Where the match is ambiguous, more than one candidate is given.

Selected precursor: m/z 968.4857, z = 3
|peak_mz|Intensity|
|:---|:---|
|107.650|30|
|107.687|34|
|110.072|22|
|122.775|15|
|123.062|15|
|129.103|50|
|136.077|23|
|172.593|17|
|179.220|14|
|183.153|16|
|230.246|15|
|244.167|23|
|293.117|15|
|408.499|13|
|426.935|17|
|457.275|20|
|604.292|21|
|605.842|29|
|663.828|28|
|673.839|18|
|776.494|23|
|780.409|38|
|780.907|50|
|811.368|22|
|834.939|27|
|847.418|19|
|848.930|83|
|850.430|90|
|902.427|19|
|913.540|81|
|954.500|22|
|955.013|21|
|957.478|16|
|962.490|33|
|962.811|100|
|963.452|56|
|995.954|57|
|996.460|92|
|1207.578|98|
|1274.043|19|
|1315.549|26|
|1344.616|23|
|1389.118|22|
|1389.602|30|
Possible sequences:
  NPVRLPVHPEAFSDHPLWQEYSER [0.60]
  none of these [0.40]
Neutral mass: 2902.435 Da
Fragment annotation: 110.072 = immonium H, 136.077 = immonium Y, 457.275 = b8++, 604.292 = y9++, 605.842 = b11++, 780.409 = b14++, 780.907 = b14++ 13C, 811.368 = y6+, 848.930 = b15++, 913.540 = b8+, 962.490 = parent-H2O+++, 962.811 = parent-NH3+++, 995.954 = y16++, 996.460 = y16++ 13C, 1207.578 = y9+

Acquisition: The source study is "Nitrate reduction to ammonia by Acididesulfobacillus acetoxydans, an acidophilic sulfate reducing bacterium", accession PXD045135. The sample analysed here came from Acididesulfobacillus acetoxydans. Sample conditions: strain: DSM 29876; material: cells; medium: anoxic basal medium with glycerol and yeast extract; time: mid-exponential phase; treatment: nitrate as electron acceptor (20 mM nitrate). Protein cleavage by trypsin. Tandem mass spectra were obtained on Orbitrap Exploris 480 by means of HCD fragmentation.